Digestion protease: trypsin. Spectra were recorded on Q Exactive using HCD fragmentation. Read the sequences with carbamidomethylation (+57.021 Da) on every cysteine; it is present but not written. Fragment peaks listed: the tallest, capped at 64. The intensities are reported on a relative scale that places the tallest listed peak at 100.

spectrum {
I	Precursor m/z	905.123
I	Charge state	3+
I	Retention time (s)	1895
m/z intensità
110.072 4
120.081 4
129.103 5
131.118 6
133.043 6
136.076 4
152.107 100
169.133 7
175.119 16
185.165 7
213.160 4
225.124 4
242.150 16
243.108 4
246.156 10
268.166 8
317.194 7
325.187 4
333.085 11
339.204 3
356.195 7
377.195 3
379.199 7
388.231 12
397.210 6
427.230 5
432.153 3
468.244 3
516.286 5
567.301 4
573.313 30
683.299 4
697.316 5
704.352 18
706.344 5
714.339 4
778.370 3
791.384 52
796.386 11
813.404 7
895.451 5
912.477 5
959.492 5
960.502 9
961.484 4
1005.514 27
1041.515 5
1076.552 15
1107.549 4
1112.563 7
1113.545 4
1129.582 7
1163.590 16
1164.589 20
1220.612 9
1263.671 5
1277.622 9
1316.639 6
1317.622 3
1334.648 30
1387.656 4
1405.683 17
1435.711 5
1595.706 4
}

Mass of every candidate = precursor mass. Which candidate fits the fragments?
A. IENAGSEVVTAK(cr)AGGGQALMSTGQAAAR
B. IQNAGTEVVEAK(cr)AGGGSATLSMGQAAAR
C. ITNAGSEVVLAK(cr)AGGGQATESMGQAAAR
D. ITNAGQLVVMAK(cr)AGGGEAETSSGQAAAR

It's B: IQNAGTEVVEAK(cr)AGGGSATLSMGQAAAR.

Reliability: 99%
Assigned peaks: 175.119 [y1], 225.124 [b2-NH3], 242.150 [b2], 243.108 [internal-QN], 246.156 [y2], 268.166 [internal-AK(cr)], 317.194 [y3], 325.187 [internal-K(cr)AG], 339.204 [internal-AK(cr)A], 356.195 [b3], 379.199 [internal-EAK(cr)-H2O], 388.231 [y4], 397.210 [internal-EAK(cr)], 427.230 [b4], 468.244 [internal-EAK(cr)A], 516.286 [y5], 573.313 [y6], 697.316 [b7-NH3], 704.352 [y7], 714.339 [b7], 791.384 [y8], 796.386 [b8-NH3], 813.404 [b8], 895.451 [b9-NH3], 912.477 [b9], 1005.514 [y10], 1041.515 [b10], 1076.552 [y11], 1112.563 [b11], 1163.590 [y12], 1164.589 [y12 isotope], 1220.612 [y13], 1277.622 [y14], 1316.639 [y15-H2O], 1317.622 [y15-NH3], 1334.648 [y15], 1405.683 [y16]